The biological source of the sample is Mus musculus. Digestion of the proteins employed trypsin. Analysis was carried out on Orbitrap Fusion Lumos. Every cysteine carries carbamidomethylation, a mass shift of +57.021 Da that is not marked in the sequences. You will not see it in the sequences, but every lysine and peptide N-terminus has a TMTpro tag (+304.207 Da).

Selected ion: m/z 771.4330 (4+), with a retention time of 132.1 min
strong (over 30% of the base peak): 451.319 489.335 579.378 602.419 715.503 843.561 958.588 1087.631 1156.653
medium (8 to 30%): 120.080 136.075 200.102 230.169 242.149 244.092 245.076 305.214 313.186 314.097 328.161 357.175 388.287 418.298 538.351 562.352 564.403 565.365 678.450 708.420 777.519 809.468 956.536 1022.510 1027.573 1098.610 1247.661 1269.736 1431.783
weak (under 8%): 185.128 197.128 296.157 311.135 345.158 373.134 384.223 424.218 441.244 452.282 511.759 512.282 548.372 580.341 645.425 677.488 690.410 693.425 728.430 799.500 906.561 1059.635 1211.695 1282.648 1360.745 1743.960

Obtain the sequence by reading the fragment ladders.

A neutral mass of 3081.703 Da follows from the precursor at m/z 771.4330 with charge 4+.

y-ion ladder, read starting at the C-terminus, from H2O plus a proton (19.018):
y1 451.319: +432.301 = K(+304.21)
y2 579.378: +128.059 = Q
y3 708.420: +129.042 = E
y4 809.468: +101.048 = T
y5 956.536: +147.068 = F
y6 1027.573: +71.037 = A
y7 1098.610: +71.037 = A
y8 1211.695: +113.085 = L/I
From the last y ion up to MH+: 1871.02 = a gap that this step does not resolve

b fragments, read from the N-terminus, starting with one proton (1.007):
b1 418.298: +417.291 = L/I with the terminal +304.21
b2 489.335: +71.037 = A
b3 602.419: +113.084 = L/I
b4 715.503: +113.084 = L/I
b5 843.561: +128.058 = Q
b6 958.588: +115.027 = D
b7 1087.631: +129.043 = E
b8 1247.661: +160.030 = C(+57.02)
b9 1360.745: +113.084 = L/I
b10 1431.783: +71.038 = A
b 1743.960: +312.177 = a gap that this step does not resolve

The complement of y 1211.695 lies 128.06 from b 1743.960: Q

That gives LALLQDECLA<312.177>QLAAFTEQK; these steps do not settle the rest. I and L are not distinguished.

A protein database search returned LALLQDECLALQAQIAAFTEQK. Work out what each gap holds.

LQA accounts for the 312.177 gap (calc. 312.180).
The whole peptide comes to 3081.703 Da, against 3081.703 measured.

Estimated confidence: almost certain
Peak identities: immonium F = 120.080 | internal AL = 185.128 | internal QA = 200.102 | internal LQ = 242.149 | internal QD = 244.092 | internal DE = 245.076 | tag ion = 305.214 | internal ALQ = 313.186 | internal QAQ = 328.161 | internal CLA = 345.158 | internal LQD = 357.175 | internal QDE = 373.134 | internal ALQA = 384.223 | b(1)+ = 418.298 | internal LQAQ = 441.244 | y(1)+ = 451.319 | b(2)+ = 489.335 | y(2)-NH3+ = 562.352 | y(2)+ = 579.378 | b(3)+ = 602.419 | y(3)-H2O+ = 690.410 | y(3)+ = 708.420 | b(4)+ = 715.503 | y(4)+ = 809.468 | b(5)+ = 843.561 | y(5)+ = 956.536 | b(6)+ = 958.588 | y(6)+ = 1027.573 | a(7)+ = 1059.635 | b(7)+ = 1087.631 | y(7)+ = 1098.610 | y(8)+ = 1211.695 | b(8)+ = 1247.661 | b(9)+ = 1360.745 | b(10)+ = 1431.783 | b(13)+ = 1743.960